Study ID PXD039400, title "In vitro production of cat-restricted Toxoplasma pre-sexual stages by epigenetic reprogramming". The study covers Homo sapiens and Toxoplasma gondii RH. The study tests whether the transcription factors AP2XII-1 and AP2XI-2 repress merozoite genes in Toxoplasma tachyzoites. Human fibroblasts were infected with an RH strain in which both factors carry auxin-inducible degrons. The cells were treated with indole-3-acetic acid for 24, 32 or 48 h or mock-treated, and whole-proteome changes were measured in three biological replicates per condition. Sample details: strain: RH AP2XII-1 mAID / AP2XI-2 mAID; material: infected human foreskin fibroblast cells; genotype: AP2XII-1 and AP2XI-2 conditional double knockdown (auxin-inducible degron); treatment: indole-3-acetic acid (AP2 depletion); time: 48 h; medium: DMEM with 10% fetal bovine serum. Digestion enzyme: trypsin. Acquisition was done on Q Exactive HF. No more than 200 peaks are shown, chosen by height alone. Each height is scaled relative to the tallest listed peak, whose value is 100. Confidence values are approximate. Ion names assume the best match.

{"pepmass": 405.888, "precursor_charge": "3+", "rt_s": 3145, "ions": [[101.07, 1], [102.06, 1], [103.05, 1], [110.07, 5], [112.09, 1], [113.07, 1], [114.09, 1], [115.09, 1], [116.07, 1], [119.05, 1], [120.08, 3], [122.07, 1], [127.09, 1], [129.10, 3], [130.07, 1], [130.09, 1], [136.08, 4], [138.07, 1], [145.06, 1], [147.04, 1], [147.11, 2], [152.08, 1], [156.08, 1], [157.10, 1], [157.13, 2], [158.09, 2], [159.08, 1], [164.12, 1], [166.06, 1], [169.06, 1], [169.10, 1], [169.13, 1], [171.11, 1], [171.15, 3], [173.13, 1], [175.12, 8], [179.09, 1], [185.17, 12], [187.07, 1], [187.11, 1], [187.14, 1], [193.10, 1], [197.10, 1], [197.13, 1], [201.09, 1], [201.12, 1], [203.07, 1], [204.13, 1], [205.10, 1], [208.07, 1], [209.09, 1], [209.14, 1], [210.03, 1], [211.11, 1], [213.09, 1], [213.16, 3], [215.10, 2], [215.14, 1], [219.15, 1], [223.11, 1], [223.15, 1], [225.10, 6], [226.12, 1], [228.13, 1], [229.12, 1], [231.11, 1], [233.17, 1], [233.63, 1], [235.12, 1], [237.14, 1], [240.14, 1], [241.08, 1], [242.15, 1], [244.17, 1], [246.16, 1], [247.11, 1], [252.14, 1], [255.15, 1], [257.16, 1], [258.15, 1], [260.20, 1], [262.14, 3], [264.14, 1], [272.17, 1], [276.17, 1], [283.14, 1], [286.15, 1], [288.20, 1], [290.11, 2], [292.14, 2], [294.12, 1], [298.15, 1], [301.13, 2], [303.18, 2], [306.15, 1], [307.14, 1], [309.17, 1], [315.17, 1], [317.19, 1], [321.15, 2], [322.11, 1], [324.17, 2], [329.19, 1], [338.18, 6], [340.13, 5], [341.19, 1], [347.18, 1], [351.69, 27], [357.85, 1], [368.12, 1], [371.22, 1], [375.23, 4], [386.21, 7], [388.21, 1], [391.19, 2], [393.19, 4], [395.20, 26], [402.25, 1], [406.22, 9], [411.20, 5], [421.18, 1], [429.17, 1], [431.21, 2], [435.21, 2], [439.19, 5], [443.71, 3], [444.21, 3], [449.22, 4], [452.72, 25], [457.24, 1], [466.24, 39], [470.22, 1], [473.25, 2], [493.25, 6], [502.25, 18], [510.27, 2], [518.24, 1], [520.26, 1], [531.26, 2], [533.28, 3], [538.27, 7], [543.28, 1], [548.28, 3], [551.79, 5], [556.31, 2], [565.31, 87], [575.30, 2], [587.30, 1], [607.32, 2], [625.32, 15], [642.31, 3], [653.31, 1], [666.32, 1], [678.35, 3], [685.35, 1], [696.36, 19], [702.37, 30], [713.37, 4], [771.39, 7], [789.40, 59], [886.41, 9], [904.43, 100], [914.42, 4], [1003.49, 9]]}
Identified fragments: 175.12 y1 | 338.18 y2 | 466.24 y3 | 565.31 y4 | 702.37 y5 | 351.69 y5++ | 789.40 y6 | 395.20 y6++ | 904.43 y7 | 452.72 y7++ | 1003.49 y8 | 502.25 y8++ | 551.79 y9++ | 213.16 b2 | 158.09 y1-NH3 | 321.15 y2-NH3 | 449.22 y3-NH3 | 548.28 y4-NH3 | 685.35 y5-NH3 | 771.39 y6-H2O | 886.41 y7-H2O | 443.71 y7-H2O++ | 444.21 y7-NH3++ | 493.25 y8-H2O++ | 185.17 a2 | 187.11 internal VD-CO | 197.10 internal SH-CO | 203.07 internal DS | 209.14 internal HV-CO | 215.10 internal VD | 225.10 internal SH | 228.13 internal VQ | 237.14 internal HV | 306.15 internal SHV-H2O | 322.11 internal DSH-H2O | 324.17 internal SHV | 340.13 internal DSH | 439.19 internal VDSH | 101.07 immonium Q | 110.07 immonium H | 112.09 immonium R-NH3 | 136.08 immonium Y
Peptide call: LVVDSHVQYR (confidence 99%)
PTMs: none | Calculated monoisotopic mass: 1214.6408 Da | Intensity explained: 74% | Bond coverage: 9 of 9